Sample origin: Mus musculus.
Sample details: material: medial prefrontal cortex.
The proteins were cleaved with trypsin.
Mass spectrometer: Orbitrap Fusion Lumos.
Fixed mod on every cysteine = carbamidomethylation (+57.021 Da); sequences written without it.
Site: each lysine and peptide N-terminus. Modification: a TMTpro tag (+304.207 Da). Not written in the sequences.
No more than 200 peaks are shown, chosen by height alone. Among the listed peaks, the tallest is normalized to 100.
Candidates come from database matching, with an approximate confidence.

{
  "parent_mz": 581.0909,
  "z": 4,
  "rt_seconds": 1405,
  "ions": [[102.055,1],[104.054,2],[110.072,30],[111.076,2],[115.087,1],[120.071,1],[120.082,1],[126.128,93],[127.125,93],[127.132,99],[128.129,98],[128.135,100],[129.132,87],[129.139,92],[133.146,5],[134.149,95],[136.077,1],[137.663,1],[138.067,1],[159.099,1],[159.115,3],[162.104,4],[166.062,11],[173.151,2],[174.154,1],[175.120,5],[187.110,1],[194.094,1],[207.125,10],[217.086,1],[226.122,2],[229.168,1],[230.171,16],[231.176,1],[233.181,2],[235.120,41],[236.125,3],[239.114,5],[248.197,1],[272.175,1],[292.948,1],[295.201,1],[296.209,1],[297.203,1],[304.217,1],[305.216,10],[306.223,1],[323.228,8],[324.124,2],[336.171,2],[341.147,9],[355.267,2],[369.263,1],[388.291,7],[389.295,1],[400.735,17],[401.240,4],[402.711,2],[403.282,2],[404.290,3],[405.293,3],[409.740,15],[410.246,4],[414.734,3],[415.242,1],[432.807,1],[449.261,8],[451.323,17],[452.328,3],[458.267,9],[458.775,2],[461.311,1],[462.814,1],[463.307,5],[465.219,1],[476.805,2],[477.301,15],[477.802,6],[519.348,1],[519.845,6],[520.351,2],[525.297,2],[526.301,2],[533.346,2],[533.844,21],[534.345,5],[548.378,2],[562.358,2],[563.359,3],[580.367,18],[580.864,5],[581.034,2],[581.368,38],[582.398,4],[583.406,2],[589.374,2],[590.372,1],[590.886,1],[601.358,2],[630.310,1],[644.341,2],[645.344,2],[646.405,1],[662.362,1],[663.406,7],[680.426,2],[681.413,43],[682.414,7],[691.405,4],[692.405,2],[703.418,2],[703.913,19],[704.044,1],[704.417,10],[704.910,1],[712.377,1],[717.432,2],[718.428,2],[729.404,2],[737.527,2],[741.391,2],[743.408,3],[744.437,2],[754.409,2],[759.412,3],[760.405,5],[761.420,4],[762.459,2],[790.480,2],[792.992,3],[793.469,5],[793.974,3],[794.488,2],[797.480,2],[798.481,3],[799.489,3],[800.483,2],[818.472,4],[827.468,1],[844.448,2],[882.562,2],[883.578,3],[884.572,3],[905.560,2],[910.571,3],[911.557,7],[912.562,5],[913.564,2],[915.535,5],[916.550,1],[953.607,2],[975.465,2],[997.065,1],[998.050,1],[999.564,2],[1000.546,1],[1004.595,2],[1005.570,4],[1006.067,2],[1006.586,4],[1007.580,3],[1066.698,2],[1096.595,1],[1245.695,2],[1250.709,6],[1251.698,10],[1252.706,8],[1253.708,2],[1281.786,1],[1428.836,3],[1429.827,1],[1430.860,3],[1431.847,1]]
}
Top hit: KSELPQDPHTEK
Match confidence: 99%
Calculated monoisotopic mass: 2320.3208 Da
Matched intensity: 74%
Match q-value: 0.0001
From protein: Serine/threonine-protein phosphatase 2A 56 kDa regulatory subunit gamma isoform (Ppp2r5c, Q60996)
Organism: Mus musculus
Measured neutral mass: 2320.334 Da
Residues the ladder does not order: S2-E3, P5-Q6, T10-E11
Matched peaks: 102.06: imm E | 110.07: imm H | 111.08: imm H isotope | 126.13: reporter | 127.13: reporter | 127.13: reporter | 128.13: reporter | 128.14: reporter | 129.13: reporter | 129.14: reporter | 133.15: reporter | 134.15: reporter | 207.13: internal PH-CO | 226.12: internal PQ | 235.12: internal PH | 236.13: internal PH isotope | 239.11: internal HT | 305.22: whole tag | 306.22: whole tag isotope | 341.15: internal PQD | 369.26: b1 2+ | 400.74: y4-H2O 2+ | 401.24: y4-H2O 2+ isotope | 409.74: y4 2+ | 410.25: y4 2+ isotope | 449.26: y5-H2O 2+ | 451.32: y1 | 452.33: y1 isotope | 458.27: y5 2+ | 477.30: b3 2+ | 477.80: b3 2+ isotope | 533.84: b4 2+ | 534.35: b4 2+ isotope | 562.36: y2-H2O | 646.41: b6 2+ | 663.41: y3-H2O | 681.41: y3 | 682.41: y3 isotope | 703.91: b7 2+ | 704.42: b7 2+ isotope | 737.53: b1 | 818.47: y4 | 915.54: y5 | 953.61: b3